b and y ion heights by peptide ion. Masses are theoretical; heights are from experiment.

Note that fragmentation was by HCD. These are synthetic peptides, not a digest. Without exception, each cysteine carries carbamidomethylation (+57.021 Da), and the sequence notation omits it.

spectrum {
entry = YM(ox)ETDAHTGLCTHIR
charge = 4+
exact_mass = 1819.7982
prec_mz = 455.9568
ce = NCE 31
M/Z | I(rel) | label
175.119 | 87 | y1
213.135 | 29 | y3++
263.658 | 20 | y4++
288.203 | 67 | y2
311.106 | 31 | b2
343.674 | 32 | y5++
365.522 | 42 | y9+++
389.201 | 38 | y10+++
400.216 | 21 | y6++
425.262 | 91 | y3
427.544 | 12 | y11+++
428.727 | 47 | y7++
440.149 | 7 | b3
461.226 | 28 | y12+++
479.250 | 95 | y8++
504.240 | 6 | y13+++
526.310 | 87 | y4
547.780 | 45 | y9++
553.252 | 13 | y14+++
583.298 | 39 | y10++
640.812 | 32 | y11++
656.223 | 7 | b5
686.340 | 100 | y5
691.336 | 64 | y12++
755.857 | 12 | y13++
799.424 | 18 | y6
856.446 | 60 | y7
957.493 | 38 | y8
}

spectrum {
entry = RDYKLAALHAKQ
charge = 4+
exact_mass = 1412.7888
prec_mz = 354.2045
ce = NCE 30
M/Z | I(rel) | label
147.076 | 15 | y1
242.137 | 10 | y4++
272.135 | 100 | b2
275.171 | 9 | y2
298.679 | 5 | y5++
327.206 | 1 | y9+++
334.198 | 8 | y6++
338.692 | 8 | b5++
346.208 | 12 | y3
369.716 | 14 | y7++
374.211 | 4 | b6++
381.561 | 3 | y10+++
409.730 | 3 | b7++
426.259 | 8 | y8++
435.199 | 16 | b3
483.267 | 16 | y4
490.306 | 3 | y9++
534.801 | 2 | b9++
563.294 | 18 | b4
596.352 | 5 | y5
667.389 | 8 | y6
676.378 | 2 | b5
738.426 | 8 | y7
818.452 | 1 | b7
}

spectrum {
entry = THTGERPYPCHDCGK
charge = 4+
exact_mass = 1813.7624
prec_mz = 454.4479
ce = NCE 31
M/Z | I(rel) | label
147.113 | 12 | y1
204.134 | 13 | y2
239.114 | 74 | b2
308.629 | 15 | y5++
341.667 | 8 | b6++
364.165 | 52 | y3
390.193 | 2 | b7++
397.183 | 3 | b4
437.171 | 20 | y7++
446.200 | 3 | b11+++
471.725 | 22 | b8++
479.192 | 53 | y4
484.542 | 10 | b12+++
492.543 | 13 | y12+++
526.226 | 100 | b5
556.893 | 4 | b14+++
571.912 | 11 | y14+++
600.267 | 11 | b10++
616.251 | 35 | y5
709.801 | 3 | y11++
738.311 | 15 | y12++
776.281 | 8 | y6
788.835 | 4 | y13++
873.334 | 16 | y7
}

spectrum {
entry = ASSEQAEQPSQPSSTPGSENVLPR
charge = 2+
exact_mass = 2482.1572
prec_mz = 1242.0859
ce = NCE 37
M/Z | I(rel) | label
159.076 | 4 | b2
175.119 | 12 | y1
246.108 | 2 | b3
272.172 | 50 | y2
375.151 | 9 | b4
385.256 | 20 | y3
484.324 | 7 | y4
503.210 | 19 | b5
574.247 | 18 | b6
598.367 | 25 | y5
703.289 | 14 | b7
727.410 | 5 | y6
814.442 | 3 | y7
831.348 | 9 | b8
871.463 | 5 | y8
968.516 | 78 | y9
1015.433 | 4 | b10
1069.564 | 13 | y10
1143.491 | 1 | b11
1156.596 | 9 | y11
1243.628 | 7 | y12
1340.680 | 100 | y13
1468.739 | 5 | y14
1555.771 | 6 | y15
1652.824 | 61 | y16
1780.882 | 3 | y17
1909.925 | 2 | y18
}

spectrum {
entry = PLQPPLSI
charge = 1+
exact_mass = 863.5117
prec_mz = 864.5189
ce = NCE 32
M/Z | I(rel) | label
211.144 | 5 | b2
339.203 | 8 | b3
429.271 | 8 | y4
436.255 | 4 | b4
526.324 | 100 | y5
646.392 | 2 | b6
733.424 | 2 | b7
}

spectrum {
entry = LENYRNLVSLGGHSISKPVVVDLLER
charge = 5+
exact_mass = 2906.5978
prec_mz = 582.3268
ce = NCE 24
M/Z | I(rel) | label
175.119 | 2 | y1
243.134 | 33 | b2
304.162 | 2 | y2
338.674 | 2 | b5++
395.696 | 4 | b6++
417.246 | 6 | y3
452.238 | 22 | b7++
485.256 | 2 | b13+++
501.772 | 12 | b8++
520.311 | 10 | y9++
530.330 | 6 | y4
531.310 | 4 | y14+++
569.325 | 14 | y16+++
607.019 | 8 | y17+++
636.030 | 100 | y18+++
645.357 | 18 | y5
669.053 | 31 | y19+++
727.932 | 8 | y13++
744.425 | 16 | y6
790.384 | 8 | b6
793.432 | 4 | b22+++
843.493 | 8 | y7
853.483 | 4 | y16++
903.468 | 12 | b7
1039.615 | 2 | y9
}

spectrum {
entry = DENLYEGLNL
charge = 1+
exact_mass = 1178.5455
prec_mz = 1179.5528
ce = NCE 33
M/Z | I(rel) | label
245.077 | 31 | b2
246.145 | 12 | y2
359.120 | 100 | b3
472.204 | 48 | b4
545.293 | 2 | y5
635.267 | 9 | b5
708.356 | 2 | y6
764.310 | 4 | b6
821.331 | 6 | b7
934.415 | 3 | b8
}

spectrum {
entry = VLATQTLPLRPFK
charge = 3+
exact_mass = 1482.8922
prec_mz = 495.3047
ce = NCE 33
M/Z | I(rel) | label
147.113 | 7 | y1
213.160 | 62 | b2
284.197 | 7 | b3
294.181 | 3 | y2
379.240 | 26 | y6++
385.245 | 2 | b4
391.234 | 13 | y3
435.782 | 3 | y7++
486.305 | 3 | y8++
513.303 | 1 | b5
547.335 | 6 | y4
550.335 | 9 | y9++
600.859 | 13 | y10++
614.351 | 2 | b6
636.377 | 20 | y11++
660.419 | 4 | y5
692.919 | 7 | y12++
757.472 | 100 | y6
870.556 | 17 | y7
971.604 | 26 | y8
1099.662 | 5 | y9
}

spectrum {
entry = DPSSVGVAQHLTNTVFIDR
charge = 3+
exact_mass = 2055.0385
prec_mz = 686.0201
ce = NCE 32
M/Z | I(rel) | label
175.119 | 30 | y1
213.087 | 35 | b2
290.146 | 9 | y2
300.119 | 25 | b3
325.187 | 2 | y5++
387.151 | 10 | b4
403.230 | 8 | y3
483.256 | 2 | y8++
486.219 | 9 | b5
489.736 | 5 | b10++
543.241 | 6 | b6
550.298 | 33 | y4
608.328 | 39 | y10++
642.309 | 7 | b7
649.367 | 13 | y5
672.357 | 3 | y11++
704.347 | 2 | b14++
707.875 | 28 | y12++
713.346 | 3 | b8
750.414 | 15 | y6
757.410 | 13 | y13++
785.920 | 100 | y14++
835.455 | 43 | y15++
841.405 | 2 | b9
864.457 | 26 | y7
878.971 | 39 | y16++
922.487 | 39 | y17++
965.505 | 72 | y8
1078.589 | 42 | y9
1215.648 | 28 | y10
1343.707 | 8 | y11
1414.744 | 2 | y12
}

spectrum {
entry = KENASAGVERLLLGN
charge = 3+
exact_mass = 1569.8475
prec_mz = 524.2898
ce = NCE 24
M/Z | I(rel) | label
133.061 | 25 | y1
190.082 | 36 | y2
303.166 | 18 | y3
329.661 | 1 | b7++
416.250 | 2 | y4
457.277 | 3 | y8++
521.767 | 5 | b10++
530.257 | 1 | b5
578.309 | 11 | b11++
601.294 | 2 | b6
634.852 | 71 | b12++
657.362 | 3 | y13++
658.315 | 8 | b7
685.436 | 2 | y6
691.394 | 100 | b13++
719.904 | 41 | b14++
757.384 | 2 | b8
814.478 | 5 | y7
970.568 | 1 | y9
}

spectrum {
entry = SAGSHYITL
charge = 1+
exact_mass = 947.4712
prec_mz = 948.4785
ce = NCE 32
M/Z | I(rel) | label
233.150 | 2 | y2
303.130 | 1 | b4
440.189 | 53 | b5
603.252 | 100 | b6
646.356 | 6 | y5
716.336 | 39 | b7
790.409 | 1 | y7
817.384 | 9 | b8
}

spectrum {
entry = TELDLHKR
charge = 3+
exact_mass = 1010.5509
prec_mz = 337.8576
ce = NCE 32
M/Z | I(rel) | label
175.119 | 74 | y1
220.640 | 74 | y3++
231.098 | 14 | b2
277.182 | 49 | y4++
303.214 | 70 | y2
334.696 | 33 | y5++
391.238 | 24 | y6++
440.273 | 100 | y3
553.357 | 64 | y4
668.384 | 98 | y5
781.468 | 5 | y6
}